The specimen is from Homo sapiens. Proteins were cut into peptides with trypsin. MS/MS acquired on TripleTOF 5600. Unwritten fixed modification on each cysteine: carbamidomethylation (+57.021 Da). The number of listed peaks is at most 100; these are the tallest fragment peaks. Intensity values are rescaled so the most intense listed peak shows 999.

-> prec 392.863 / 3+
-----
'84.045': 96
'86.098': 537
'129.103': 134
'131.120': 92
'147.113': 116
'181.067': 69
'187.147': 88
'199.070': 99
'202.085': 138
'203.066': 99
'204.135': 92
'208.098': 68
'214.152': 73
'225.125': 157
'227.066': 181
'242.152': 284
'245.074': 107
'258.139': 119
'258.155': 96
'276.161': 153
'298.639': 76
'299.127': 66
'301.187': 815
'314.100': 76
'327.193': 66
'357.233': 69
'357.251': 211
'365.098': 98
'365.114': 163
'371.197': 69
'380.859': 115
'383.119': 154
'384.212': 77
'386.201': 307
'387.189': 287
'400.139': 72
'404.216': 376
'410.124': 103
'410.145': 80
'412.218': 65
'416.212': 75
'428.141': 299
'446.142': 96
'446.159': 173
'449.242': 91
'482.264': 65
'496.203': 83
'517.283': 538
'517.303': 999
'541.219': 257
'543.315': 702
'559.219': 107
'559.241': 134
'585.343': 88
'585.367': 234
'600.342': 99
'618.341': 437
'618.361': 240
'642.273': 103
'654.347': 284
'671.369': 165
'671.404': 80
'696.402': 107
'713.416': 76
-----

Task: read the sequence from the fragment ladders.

Given a precursor m/z of 392.863 and a charge of 3+, the neutral mass equals 1175.567 Da.

y series, read from the C-terminus, starting from water plus a proton (19.018):
y1 147.113: +128.095 = K
y2 276.161: +129.048 = E
y3 404.216: +128.055 = Q
y4 517.303: +113.087 = L/I
y5 618.341: +101.038 = T
From the final y ion to the full peptide (MH+): 558.23 = a stretch that the mass alone does not identify

b series, read from the N-terminus, starting from a proton (1.007):
b2 245.074: +244.067 = possibly D + E (order not shown)
b4 446.159: +201.085 = possibly N + S (order not shown)
b5 559.241: +113.082 = L/I

Result: [gap 244.067][gap 201.085]LTLQEK, incomplete where a mass is shown. I and L are not distinguished.

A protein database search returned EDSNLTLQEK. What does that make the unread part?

- ED: calculated 244.070, observed 244.067
- SN: calculated 201.075, observed 201.085
The whole peptide comes to 1175.567 Da, against 1175.567 measured.

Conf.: confident, 99%
Explained peaks:
147.113	y1
276.161	y2
404.216	y3
517.303	y4
618.341	y5
245.074	b2
446.159	b4
559.241	b5
129.103	y1-H2O
386.201	y3-H2O
600.342	y5-H2O
713.416	y6-H2O
227.066	b2-H2O
314.100	b3-H2O
428.141	b4-H2O
541.219	b5-H2O
642.273	b6-H2O
387.189	p-NH3^3
202.085	int SN
203.066	int DS
242.152	int LQ
371.197	int LQE
84.045	imm(E-H2O)
86.098	imm(L/I)